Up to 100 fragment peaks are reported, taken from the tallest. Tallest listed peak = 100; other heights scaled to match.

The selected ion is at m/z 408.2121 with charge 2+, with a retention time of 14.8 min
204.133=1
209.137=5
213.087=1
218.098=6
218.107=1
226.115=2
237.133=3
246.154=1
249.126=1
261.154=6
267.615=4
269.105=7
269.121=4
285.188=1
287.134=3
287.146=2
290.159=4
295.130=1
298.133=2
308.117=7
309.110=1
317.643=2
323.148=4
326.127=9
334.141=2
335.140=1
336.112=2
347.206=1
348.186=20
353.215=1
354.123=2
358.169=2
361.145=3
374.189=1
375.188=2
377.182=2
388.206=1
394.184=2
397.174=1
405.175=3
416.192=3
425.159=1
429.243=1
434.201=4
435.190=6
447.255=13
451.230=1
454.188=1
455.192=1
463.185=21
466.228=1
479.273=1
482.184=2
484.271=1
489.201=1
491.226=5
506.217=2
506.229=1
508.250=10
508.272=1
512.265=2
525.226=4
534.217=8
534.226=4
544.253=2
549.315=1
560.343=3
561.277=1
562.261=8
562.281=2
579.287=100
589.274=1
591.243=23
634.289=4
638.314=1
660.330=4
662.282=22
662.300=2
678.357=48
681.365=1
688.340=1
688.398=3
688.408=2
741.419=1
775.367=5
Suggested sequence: HVAGFER, probability 99%
Mods: none; Molecular formula: C36H54N12O10; Theoretical neutral mass: 814.4086 Da; Precursor mass error: +1.3 ppm; Intensity explained: 44%; Cleavages seen: 5 of 6; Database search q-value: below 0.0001; Taxon: Caulobacter vibrioides; Precursor neutral mass: 814.410 Da; Order taken from the database: E6-R7
Explained peaks: {"209.137": "a2", "237.133": "b2", "287.134": "y2-NH3", "290.159": "b3-H2O", "334.141": "internal GFE", "405.175": "internal AGFE", "434.201": "y3-NH3", "451.230": "y3", "491.226": "y4-NH3", "508.250": "y4", "512.265": "b5", "561.277": "y5-H2O", "562.261": "y5-NH3", "579.287": "y5", "678.357": "y6"}
Looks chimeric with: HMGHAGAIVSGGK, charge 3, m/z 407.88; its peaks: y2 204.133, y3 261.154, b2 269.105, b3 326.127, y4 348.186, y5 447.255, b4 463.185, b5 534.226, y6 560.343, b6 591.243, b7 662.282, y8 688.398, b8 775.367

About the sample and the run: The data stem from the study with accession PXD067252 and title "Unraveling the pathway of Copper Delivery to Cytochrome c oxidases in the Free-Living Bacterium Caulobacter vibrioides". Sample species: Caulobacter vibrioides NA1000. Experimental condition: strain: NA1000; material: whole cells. Protease for the digest: trypsin. The data come from timsTOF Pro.